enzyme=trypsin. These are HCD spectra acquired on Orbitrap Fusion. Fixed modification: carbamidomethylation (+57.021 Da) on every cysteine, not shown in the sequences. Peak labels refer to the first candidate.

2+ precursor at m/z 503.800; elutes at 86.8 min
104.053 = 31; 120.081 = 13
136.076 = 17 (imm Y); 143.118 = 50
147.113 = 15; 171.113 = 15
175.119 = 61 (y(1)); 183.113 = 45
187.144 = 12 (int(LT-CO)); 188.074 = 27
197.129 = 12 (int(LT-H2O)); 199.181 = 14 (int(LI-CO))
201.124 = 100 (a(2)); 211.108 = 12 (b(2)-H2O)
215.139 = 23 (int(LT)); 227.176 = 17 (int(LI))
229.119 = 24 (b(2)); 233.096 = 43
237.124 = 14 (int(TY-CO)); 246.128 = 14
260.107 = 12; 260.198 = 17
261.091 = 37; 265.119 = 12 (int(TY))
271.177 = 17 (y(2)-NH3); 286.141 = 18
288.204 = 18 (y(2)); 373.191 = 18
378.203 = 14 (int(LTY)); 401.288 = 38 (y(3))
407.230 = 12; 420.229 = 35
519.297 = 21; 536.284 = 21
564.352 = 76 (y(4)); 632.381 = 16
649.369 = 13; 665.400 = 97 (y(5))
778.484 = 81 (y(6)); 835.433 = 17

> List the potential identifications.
{"EVLTYLIR": 0.99}

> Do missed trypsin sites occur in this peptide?
None were missed.